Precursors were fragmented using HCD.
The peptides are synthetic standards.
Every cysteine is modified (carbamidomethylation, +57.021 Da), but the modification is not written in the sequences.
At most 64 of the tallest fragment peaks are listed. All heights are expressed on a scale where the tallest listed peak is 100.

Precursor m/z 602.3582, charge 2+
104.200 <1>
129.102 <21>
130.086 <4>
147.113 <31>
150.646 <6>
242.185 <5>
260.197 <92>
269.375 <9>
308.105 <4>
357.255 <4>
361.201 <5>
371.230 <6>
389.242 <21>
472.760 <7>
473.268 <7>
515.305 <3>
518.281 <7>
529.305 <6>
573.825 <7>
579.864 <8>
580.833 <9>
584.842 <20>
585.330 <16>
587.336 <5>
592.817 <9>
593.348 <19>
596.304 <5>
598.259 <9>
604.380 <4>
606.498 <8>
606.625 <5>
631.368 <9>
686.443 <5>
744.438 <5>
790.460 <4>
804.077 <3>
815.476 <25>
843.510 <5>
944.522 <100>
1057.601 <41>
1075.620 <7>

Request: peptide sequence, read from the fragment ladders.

Precursor neutral mass is 1202.702 Da (m/z 602.3582, charge state 2+).

y fragments, read from the C-terminus, starting with one water and one proton (19.018):
y1 147.113: +128.095 = K
y2 260.197: +113.084 = L/I
y3 389.242: +129.045 = E
y4 518.281: +129.039 = E
y5 631.368: +113.087 = L/I
y6 744.438: +113.070 = L/I
y7 843.510: +99.072 = V
Last y -> MH+ (whole peptide): 360.20 = a stretch that the mass alone does not identify

Here is the b series, read from the N-terminus and starting from a proton (1.007):
b? 361.201: +360.194 = a stretch that the mass alone does not identify
b? 686.443: +325.242 = a stretch that the mass alone does not identify
b? 815.476: +129.033 = E
b? 944.522: +129.046 = E
b? 1057.601: +113.079 = L/I
MH+ minus water minus the last b ion: 128.10 = K

These singly charged ions give only part of the sequence: <360.194>VLLEELK. Leu and Ile weigh the same, so both are written L.

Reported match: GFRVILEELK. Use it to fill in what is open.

The gap of 360.194 is GFR, calculated 360.191.
Peptide mass: 1202.702 Da (calculated).

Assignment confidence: 99%
Labelled peaks:
* 944.522 = b8+
* 260.197 = y2+
* 1057.601 = b9+
* 147.113 = y1+
* 815.476 = b7+
* 389.242 = y3+
* 129.102 = y1-H2O+
* 593.348 = prec-H2O++
* 631.368 = y5+
* 518.281 = y4+
* 472.760 = b8++
* 529.305 = b9++
* 371.230 = y3-H2O+
* 686.443 = b6+
* 744.438 = y6+
* 361.201 = b3+
* 843.510 = y7+
* 242.185 = y2-H2O+
* 130.086 = y1-NH3+